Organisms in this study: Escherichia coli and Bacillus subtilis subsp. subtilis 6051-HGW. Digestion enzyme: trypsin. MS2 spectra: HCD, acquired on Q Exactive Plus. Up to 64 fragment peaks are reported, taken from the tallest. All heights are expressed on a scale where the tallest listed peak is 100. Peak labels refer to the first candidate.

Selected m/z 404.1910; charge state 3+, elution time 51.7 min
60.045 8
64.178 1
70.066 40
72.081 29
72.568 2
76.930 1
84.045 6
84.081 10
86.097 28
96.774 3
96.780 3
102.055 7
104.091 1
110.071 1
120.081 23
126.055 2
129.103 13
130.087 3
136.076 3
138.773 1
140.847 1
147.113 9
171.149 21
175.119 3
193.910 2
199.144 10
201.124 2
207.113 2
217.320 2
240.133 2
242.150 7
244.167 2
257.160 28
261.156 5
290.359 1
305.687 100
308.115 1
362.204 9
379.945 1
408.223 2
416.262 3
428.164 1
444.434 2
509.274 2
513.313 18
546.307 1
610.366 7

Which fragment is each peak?
147.113 = y1; 261.156 = y2; 362.204 = y3; 509.274 = y4; 242.150 = b2; 129.103 = y1-H2O; 130.087 = y1-NH3; 60.045 = immonium S; 84.045 = immonium E-H2O; 84.081 = immonium K-NH3; 86.097 = immonium L/I; 102.055 = immonium E; 120.081 = immonium F

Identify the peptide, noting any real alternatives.
LQEDESFTNK
Conf.: very high, 99%
Runners-up: none in contention

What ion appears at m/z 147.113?
The ion y1 gives the peak at m/z 147.113; it corresponds to the last residue (K), charge 1+.

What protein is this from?
Cysteine synthase A (cysK, P0ABK6, Escherichia coli), residues 284 to 293.

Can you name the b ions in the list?
b2.

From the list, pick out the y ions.
y1, y2, y3 and y4.